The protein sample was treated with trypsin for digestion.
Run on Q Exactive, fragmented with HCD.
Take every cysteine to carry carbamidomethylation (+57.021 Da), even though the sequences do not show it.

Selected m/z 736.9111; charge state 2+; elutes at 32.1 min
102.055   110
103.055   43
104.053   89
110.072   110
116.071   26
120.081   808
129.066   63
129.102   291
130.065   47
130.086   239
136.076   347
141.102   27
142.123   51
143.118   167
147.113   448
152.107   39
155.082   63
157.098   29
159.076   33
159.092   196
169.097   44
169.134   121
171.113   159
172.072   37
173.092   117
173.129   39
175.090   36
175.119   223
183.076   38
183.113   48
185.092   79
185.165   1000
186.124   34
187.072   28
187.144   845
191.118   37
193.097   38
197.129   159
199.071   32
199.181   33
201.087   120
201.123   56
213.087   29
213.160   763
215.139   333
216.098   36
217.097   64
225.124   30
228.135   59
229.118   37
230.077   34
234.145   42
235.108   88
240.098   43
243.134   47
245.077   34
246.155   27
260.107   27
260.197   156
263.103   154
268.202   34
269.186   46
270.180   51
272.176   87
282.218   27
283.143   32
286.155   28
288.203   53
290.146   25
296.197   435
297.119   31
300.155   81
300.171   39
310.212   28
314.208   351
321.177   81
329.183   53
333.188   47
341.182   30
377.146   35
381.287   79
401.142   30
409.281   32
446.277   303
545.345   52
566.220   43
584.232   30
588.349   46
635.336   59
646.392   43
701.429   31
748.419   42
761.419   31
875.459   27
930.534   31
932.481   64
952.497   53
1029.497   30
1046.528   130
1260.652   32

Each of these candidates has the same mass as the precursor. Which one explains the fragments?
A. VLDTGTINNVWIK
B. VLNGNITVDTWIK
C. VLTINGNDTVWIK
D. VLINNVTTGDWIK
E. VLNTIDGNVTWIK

Option C. b and y ions matched: 6 for A, 6 for B, 12 for C, 5 for D and 7 for E.

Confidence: 99%
Annotation: 147.113: y1; 260.197: y2; 446.277: y3; 545.345: y4; 646.392: y5; 761.419: y6; 875.459: y7; 932.481: y8; 1046.528: y9; 1260.652: y11; 213.160: b2; 314.208: b3; 129.102: y1-H2O; 130.086: y1-NH3; 1029.497: y9-NH3; 296.197: b3-H2O; 409.281: b4-H2O; 185.165: a2; 329.183: int. TIN; 401.142: int. NGND; 159.092: imm. W